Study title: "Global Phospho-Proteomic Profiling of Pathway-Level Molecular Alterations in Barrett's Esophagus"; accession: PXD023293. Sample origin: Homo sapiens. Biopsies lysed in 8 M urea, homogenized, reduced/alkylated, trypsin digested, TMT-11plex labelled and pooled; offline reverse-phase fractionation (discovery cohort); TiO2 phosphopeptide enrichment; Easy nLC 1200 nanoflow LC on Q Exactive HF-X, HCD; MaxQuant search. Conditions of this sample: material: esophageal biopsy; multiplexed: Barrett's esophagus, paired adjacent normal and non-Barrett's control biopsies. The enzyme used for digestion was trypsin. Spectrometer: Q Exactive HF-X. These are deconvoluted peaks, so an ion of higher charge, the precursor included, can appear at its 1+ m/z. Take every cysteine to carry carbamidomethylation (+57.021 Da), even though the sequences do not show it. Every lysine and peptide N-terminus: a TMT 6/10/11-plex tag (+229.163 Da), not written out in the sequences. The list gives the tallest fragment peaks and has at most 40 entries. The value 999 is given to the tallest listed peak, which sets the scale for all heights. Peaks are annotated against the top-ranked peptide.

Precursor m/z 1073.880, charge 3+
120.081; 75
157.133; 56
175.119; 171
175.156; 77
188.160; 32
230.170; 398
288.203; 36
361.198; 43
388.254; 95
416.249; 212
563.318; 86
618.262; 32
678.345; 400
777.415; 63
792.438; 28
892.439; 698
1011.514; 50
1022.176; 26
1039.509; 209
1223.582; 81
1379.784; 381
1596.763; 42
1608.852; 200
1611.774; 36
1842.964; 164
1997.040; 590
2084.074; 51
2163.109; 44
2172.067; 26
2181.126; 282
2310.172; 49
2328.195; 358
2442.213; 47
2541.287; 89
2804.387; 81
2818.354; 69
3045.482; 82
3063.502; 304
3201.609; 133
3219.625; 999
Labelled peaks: 3219.625 = parent | 892.439 = b5 | 1997.040 = y16 | 678.345 = b3 | 230.170 = tag ion | 1379.784 = y9 | 2328.195 = y19 | 2181.126 = y18 | 416.249 = b1 | 1039.509 = b6 | 1608.852 = y12 | 175.119 = y1 | 1842.964 = y14 | 388.254 = a1 | 563.318 = b2 | 2804.387 = y23 | 120.081 = immonium F | 777.415 = b4 | 2084.074 = y17 | 1011.514 = a6 | 2310.172 = y19-H2O | 2163.109 = y18-H2O | 1611.774 = b12 | 288.203 = y2 | 792.438 = y6
Candidates:
  WFDVDFPSPGPHGGDKETYNNIIR (confidence 0.99)
Monoisotopic mass: 3218.6191 Da
Share of listed intensity explained: 83%
From protein: Mucin-5AC (MUC5AC, P98088)
Protein's organism: Homo sapiens
Residues the ladder does not order: P9-G10, P11-H12, G13-D15, K16-T18, Y19-I22